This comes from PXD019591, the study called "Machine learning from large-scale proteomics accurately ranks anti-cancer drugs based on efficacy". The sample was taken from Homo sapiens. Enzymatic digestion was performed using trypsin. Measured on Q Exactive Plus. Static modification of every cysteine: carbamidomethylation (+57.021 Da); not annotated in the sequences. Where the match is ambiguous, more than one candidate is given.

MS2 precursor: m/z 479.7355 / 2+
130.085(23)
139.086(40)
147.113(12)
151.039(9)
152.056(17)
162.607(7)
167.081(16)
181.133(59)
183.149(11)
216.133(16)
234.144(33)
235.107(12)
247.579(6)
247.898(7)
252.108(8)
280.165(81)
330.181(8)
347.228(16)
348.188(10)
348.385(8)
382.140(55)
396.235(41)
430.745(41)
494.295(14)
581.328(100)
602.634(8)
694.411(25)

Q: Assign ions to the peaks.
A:
ion	m/z
y1-NH3	130.09
y1	147.11
b2-H3PO4	167.08
y2-H2O	216.13
y2	234.14
int. SF	235.11
b3-H3PO4	280.17
int. ISF-H2O	330.18
y3	347.23
int. ISF	348.19
y7++	396.24
parent-H3PO4++	430.75
y4	494.30
y5	581.33
y6	694.41

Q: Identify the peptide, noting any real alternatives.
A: S(ph)PISFLSK
Reliability: 99%

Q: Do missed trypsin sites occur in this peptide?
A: No missed sites.

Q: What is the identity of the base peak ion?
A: What appears at m/z 581.328 is y5, namely the last 5 residues (SFLSK), charge 1+.

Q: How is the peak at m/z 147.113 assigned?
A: m/z 147.113 = y1; the last residue (K), charge 1+.

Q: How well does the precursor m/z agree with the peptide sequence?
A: Calculated m/z: 479.7359; error: -0.8 ppm.